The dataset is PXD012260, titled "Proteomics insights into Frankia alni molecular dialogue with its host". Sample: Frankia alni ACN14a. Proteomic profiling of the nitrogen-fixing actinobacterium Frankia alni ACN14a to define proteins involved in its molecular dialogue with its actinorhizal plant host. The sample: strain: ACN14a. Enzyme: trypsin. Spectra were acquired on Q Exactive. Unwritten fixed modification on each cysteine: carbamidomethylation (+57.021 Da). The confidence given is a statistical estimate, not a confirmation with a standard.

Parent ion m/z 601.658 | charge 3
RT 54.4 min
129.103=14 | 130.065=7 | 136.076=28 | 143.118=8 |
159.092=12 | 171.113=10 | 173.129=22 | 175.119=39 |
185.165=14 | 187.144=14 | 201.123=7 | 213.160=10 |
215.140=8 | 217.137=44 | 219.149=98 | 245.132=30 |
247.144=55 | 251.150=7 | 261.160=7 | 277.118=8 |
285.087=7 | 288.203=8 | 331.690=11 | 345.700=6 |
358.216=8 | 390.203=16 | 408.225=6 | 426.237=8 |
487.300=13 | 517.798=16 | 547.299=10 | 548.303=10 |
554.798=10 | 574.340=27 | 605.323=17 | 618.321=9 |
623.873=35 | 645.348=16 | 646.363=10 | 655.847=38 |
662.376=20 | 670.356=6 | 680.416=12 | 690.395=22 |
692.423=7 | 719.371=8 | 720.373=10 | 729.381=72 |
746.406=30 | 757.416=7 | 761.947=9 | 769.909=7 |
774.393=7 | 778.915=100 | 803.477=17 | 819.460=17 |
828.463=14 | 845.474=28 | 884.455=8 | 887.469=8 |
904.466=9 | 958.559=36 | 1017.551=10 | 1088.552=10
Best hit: FVVFTTGFLEPAYRR
How sure: secure, 99%
Modifications: none; Calculated monoisotopic mass: 1801.9515 Da; Intensity explained: 47%; Cleavages seen: 7 of 14; Source protein: GTPase Der (der, Q0RNI4); Protein positions: 453-467; Protein's organism: Frankia alni; Measured neutral mass: 1801.952 Da
Identified fragments: y13²⁺ at 778.92; a2 at 219.15; y12²⁺ at 729.38; b2 at 247.14; y1 at 175.12; y11²⁺ at 655.85; immonium Y at 136.08; y5 at 662.38; y10²⁺ at 605.32; internal-FLE at 390.20; y5-NH3 at 645.35; y5²⁺ at 331.69; y9²⁺ at 554.80; y12-H2O²⁺ at 720.37; y7-NH3 at 887.47; internal-FL at 261.16; y13-H2O²⁺ at 769.91; y6-NH3 at 774.39